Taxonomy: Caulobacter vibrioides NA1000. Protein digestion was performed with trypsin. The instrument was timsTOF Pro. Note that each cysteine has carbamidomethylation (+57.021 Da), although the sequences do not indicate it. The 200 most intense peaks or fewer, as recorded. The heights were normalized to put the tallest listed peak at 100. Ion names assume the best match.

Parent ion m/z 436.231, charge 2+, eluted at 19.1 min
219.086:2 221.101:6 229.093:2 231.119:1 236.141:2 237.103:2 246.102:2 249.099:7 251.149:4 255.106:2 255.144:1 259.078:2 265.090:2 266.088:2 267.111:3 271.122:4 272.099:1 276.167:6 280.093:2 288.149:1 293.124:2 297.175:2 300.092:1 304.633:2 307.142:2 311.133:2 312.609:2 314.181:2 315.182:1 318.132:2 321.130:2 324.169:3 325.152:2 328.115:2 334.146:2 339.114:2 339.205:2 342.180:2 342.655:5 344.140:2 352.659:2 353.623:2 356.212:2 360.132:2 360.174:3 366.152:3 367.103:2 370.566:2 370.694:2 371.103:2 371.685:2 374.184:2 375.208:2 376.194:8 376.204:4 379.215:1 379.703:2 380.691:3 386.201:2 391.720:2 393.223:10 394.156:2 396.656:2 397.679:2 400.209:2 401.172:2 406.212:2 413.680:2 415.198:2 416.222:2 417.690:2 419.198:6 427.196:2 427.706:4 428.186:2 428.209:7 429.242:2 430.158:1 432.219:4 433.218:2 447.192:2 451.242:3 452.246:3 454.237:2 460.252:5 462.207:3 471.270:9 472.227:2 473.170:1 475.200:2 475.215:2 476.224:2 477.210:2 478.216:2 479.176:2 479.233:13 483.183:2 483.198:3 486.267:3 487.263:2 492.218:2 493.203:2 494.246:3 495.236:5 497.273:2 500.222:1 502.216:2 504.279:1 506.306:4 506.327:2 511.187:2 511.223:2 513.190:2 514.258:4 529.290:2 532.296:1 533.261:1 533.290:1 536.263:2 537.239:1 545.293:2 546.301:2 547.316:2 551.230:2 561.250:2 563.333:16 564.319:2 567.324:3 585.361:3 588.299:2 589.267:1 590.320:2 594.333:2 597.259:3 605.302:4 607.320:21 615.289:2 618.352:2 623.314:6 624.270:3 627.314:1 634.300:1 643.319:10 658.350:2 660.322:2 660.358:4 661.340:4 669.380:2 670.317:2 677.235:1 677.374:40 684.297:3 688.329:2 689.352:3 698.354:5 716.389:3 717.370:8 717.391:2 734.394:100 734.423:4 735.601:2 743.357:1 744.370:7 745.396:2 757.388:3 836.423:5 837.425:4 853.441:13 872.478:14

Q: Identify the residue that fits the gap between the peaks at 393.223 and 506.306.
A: Spacing 113.083 -> leucine or isoleucine (L/I), residue mass 113.084.

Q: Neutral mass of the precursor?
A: M = (m/z − 1.00728) × 2 = 870.447 Da.

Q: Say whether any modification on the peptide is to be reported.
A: None.

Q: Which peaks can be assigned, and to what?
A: y7 (734.394), y6 (677.374), y5 (563.333), b5 (479.233), y3 (393.223), y7-NH3 (717.370), y3-NH3 (376.194), y4 (506.306), y6-NH3 (660.358), a5 (451.242), b4 (366.152), b5-NH3 (462.207), y5-NH3 (546.301), int GNG (229.093), b5-H2O²⁺ (231.119)

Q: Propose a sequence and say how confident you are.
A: HGNGIFAR
Match probability: 99%

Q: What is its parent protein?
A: carbonic anhydrase (CCNA_03687, A0A0H3CE14), residues 91 to 98.

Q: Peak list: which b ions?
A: b4 and b5.